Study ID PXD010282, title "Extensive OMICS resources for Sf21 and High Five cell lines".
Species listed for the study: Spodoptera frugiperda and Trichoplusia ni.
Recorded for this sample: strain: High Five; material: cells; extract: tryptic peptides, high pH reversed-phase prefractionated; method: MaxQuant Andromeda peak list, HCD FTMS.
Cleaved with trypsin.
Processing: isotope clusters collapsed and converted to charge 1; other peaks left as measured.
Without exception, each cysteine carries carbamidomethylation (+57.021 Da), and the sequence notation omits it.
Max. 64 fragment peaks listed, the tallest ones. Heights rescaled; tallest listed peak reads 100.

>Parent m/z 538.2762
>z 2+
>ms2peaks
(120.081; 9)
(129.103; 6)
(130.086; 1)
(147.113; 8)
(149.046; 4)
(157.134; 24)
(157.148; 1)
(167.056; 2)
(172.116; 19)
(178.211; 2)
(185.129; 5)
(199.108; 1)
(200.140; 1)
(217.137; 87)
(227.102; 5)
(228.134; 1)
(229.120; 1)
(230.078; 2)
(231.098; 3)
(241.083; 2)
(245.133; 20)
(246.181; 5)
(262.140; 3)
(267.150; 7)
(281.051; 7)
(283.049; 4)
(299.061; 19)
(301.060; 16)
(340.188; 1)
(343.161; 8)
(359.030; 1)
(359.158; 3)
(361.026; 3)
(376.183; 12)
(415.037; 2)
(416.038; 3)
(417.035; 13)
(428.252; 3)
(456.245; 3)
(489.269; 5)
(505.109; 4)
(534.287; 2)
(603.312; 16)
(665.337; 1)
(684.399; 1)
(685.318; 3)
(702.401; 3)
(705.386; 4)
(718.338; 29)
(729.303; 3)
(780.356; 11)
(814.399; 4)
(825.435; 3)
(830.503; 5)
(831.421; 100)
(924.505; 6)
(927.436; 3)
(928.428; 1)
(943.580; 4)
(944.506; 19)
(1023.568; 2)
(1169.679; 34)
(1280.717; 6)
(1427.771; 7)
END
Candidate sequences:
* MILDNLNDK (99%)
Calculated mass: 1074.5379 Da | Error: -0.1 ppm | Share of listed intensity explained: 55% | Backbone bonds with an ion: 8 of 8 | From protein: Bestrophin homolog (LOC113508386, A0A7E5X1W5) | Residues the ladder does not order: none
Matched peaks: 129.103 (y1-H2O+); 130.086 (y1-NH3+); 147.113 (y1+); 200.140 (int(NL-CO)); 217.137 (a2+); 228.134 (int(NL)); 229.120 (int(LD)); 230.078 (int(DN)); 245.133 (b2+); 262.140 (y2+); 343.161 (int(LDN)); 359.158 (y3-NH3+); 376.183 (y3+); 456.245 (int(ILDN)); 489.269 (y4+); 603.312 (y5+); 718.338 (y6+); 831.421 (y7+); 944.506 (y8+)